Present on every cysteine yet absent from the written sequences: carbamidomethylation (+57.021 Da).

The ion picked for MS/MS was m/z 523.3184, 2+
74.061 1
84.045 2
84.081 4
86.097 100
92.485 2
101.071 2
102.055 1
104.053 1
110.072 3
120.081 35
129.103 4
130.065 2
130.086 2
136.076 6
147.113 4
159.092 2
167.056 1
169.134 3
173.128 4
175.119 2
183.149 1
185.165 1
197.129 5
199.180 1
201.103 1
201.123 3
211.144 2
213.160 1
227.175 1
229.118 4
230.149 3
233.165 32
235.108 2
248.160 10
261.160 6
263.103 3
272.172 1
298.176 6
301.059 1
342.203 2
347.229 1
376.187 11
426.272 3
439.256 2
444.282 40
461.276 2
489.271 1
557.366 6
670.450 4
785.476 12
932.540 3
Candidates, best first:
1. IFDLLPVTK | 99%
Formula: C51H84N10O13
Intensity explained: 92%
Cleavages seen: 8 of 8
Protein match: Alpha-2-macroglobulin (LOC127362165, A0A8P4G730)
Protein's organism: Dicentrarchus labrax
Precursor neutral mass: 1044.622 Da
Peak assignments:
Imm-T: 74.061
Imm-K-NH3: 84.081
Imm-L/I: 86.097
Imm-F: 120.081
y1-H2O: 129.103
y1-NH3: 130.086
y1: 147.113
internal-PV-CO: 169.134
internal-VT-CO: 173.128
internal-LP-CO: 183.149
internal-PV: 197.129
internal-LL-CO: 199.180
internal-VT: 201.123
internal-LP: 211.144
internal-LL: 227.175
internal-DL: 229.118
y2-H2O: 230.149
a2: 233.165
internal-FD-CO: 235.108
y2: 248.160
b2: 261.160
internal-FD: 263.103
internal-PVT: 298.176
internal-DLL: 342.203
y3: 347.229
b3: 376.187
y4-H2O: 426.272
internal-DLLP: 439.256
y4: 444.282
a4: 461.276
b4: 489.271
y5: 557.366
y6: 670.450
y7: 785.476
y8: 932.540

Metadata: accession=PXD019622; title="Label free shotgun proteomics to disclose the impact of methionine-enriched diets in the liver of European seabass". The sample was obtained from Dicentrarchus labrax. Conditions of this sample: material: liver; time: 85 days of feeding. Protease for the digest: trypsin. Analysis was carried out on Q Exactive.